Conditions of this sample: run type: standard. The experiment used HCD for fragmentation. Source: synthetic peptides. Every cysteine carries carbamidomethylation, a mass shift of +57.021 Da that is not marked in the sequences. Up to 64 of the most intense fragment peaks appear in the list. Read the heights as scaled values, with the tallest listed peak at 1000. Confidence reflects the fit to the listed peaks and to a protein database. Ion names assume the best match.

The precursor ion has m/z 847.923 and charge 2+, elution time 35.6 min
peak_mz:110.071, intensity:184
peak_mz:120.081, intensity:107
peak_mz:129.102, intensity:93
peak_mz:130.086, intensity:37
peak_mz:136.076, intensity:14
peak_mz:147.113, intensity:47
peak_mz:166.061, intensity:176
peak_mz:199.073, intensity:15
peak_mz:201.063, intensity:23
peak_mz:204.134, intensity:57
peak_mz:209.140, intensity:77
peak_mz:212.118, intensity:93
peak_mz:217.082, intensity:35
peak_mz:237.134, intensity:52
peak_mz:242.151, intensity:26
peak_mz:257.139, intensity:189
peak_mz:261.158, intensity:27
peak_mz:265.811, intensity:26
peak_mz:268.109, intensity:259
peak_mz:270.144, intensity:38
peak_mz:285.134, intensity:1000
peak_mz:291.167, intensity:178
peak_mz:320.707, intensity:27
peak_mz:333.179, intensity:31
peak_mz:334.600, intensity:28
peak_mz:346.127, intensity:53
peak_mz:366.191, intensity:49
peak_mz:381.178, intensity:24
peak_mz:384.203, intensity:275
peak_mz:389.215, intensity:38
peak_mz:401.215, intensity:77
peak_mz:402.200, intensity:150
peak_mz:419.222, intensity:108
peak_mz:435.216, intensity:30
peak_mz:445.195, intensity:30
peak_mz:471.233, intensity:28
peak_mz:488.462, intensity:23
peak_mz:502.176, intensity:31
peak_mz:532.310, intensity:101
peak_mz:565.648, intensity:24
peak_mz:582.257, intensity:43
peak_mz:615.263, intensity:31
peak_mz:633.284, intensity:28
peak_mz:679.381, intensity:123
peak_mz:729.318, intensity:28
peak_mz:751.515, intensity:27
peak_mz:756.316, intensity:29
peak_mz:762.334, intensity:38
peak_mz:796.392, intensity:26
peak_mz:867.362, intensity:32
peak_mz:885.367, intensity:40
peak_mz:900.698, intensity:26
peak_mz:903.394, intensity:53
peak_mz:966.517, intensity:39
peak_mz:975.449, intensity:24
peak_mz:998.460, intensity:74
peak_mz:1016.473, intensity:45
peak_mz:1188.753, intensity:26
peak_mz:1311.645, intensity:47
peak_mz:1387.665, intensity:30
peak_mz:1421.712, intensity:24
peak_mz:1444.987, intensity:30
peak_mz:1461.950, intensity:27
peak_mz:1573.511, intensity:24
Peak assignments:
| m/z | ion |
|---|---|
| 147.113 | y1 |
| 204.134 | y2 |
| 291.167 | y3 |
| 419.222 | y4 |
| 532.310 | y5 |
| 679.381 | y6 |
| 966.517 | y9 |
| 1311.645 | y12 |
| 285.134 | b2 |
| 384.203 | b3 |
| 471.233 | b4 |
| 729.318 | b6 |
| 903.394 | b8 |
| 1016.473 | b9 |
| 129.102 | y1-H2O |
| 130.086 | y1-NH3 |
| 401.215 | y4-H2O |
| 402.200 | y4-NH3 |
| 366.191 | b3-H2O |
| 582.257 | b5-H2O |
| 885.367 | b8-H2O |
| 998.460 | b9-H2O |
| 1387.665 | b12-NH3 |
| 257.139 | a2 |
| 199.073 | int(SE-H2O) |
| 209.140 | int(HV-CO) |
| 217.082 | int(SE) |
| 237.134 | int(HV) |
| 242.151 | int(IQ) |
| 261.158 | int(IF) |
| 346.127 | int(SEE) |
| 389.215 | int(FIQ) |
| 445.195 | int(VSEE) |
| 110.071 | imm H |
| 120.081 | imm F |
Interpretation: FHVSEESSIFIQSGK - 0.99
Matched intensity: 74%
Bond coverage: 11 of 14
Order taken from the database: F1-H2